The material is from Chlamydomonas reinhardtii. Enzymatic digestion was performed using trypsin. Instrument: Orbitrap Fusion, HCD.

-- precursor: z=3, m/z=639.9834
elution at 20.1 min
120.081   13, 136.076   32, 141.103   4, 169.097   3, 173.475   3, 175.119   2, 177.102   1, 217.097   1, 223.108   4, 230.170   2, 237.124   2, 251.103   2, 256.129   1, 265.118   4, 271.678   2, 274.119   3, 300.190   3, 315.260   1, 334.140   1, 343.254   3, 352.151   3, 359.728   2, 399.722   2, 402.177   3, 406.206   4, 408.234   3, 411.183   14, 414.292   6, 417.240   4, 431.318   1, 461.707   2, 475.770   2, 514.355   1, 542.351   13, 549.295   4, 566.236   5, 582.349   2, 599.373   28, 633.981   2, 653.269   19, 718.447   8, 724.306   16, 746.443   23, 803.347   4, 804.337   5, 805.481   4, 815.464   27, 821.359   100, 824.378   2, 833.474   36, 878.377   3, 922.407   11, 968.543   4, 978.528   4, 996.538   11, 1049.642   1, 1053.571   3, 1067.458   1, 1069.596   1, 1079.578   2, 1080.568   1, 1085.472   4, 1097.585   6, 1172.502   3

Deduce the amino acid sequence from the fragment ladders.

Charge 3+ and m/z 639.9834 put the neutral mass of the precursor at 1916.928 Da.

y fragments, read from the C-terminus, starting with one water and one proton (19.018):
y1 175.119: +156.101 = R
y? 406.206: +231.087 = maybe A + C(+57.02); order not shown
y? 566.236: +160.030 = C(+57.02)
y? 653.269: +87.033 = S
y? 724.306: +71.037 = A
y? 821.359: +97.053 = P
y? 922.407: +101.048 = T
y? 1085.472: +163.065 = Y
y? 1172.502: +87.030 = S
From: last y ion; to: whole peptide (MH+); difference: 745.43 = a gap (residues unknown)

Reading from the N-terminal end, the b series starts at a proton (1.007):
b1 343.254: +342.247 = L/I with the terminal +229.16
b2 414.292: +71.038 = A
b3 542.351: +128.059 = Q
b4 599.373: +57.022 = G
b5 746.443: +147.070 = F
b6 833.474: +87.031 = S
b7 996.538: +163.064 = Y
b8 1097.585: +101.047 = T

That gives [+229.1629]-LAQGFSYTPASC[+57.0215]<gap 231.087>R; these steps do not settle the rest. Any L could be I.

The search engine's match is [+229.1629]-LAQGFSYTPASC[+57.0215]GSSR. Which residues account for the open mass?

GSS accounts for the 231.087 gap (calc. 231.086).
Whole peptide: calculated 1916.925 Da, measured 1916.928.

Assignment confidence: secure, 99%
Assigned peaks:
* 175.12 = y1
* 406.21 = y4
* 566.24 = y5
* 653.27 = y6
* 724.31 = y7
* 821.36 = y8
* 411.18 = y8^2
* 922.41 = y9
* 461.71 = y9^2
* 1085.47 = y10
* 1172.50 = y11
* 343.25 = b1
* 414.29 = b2
* 542.35 = b3
* 599.37 = b4
* 746.44 = b5
* 833.47 = b6
* 996.54 = b7
* 1097.59 = b8
* 803.35 = y8-18
* 804.34 = y8-17
* 402.18 = y8-18^2
* 1067.46 = y10-18
* 582.35 = b4-17
* 815.46 = b6-18
* 978.53 = b7-18
* 1079.58 = b8-18
* 1080.57 = b8-17
* 315.26 = a1
* 514.36 = a3
* 718.45 = a5
* 805.48 = a6
* 968.54 = a7
* 1069.60 = a8
* 633.98 = p-18^3
* 141.10 = internal PA-28
* 169.10 = internal PA
* 223.11 = internal SY-28
* 237.12 = internal YT-28
* 251.10 = internal SY
* 256.13 = internal PAS
* 265.12 = internal YT
* 334.14 = internal SYT-18
* 352.15 = internal SYT
* 120.08 = imm F
* 136.08 = imm Y
* 230.17 = tag ion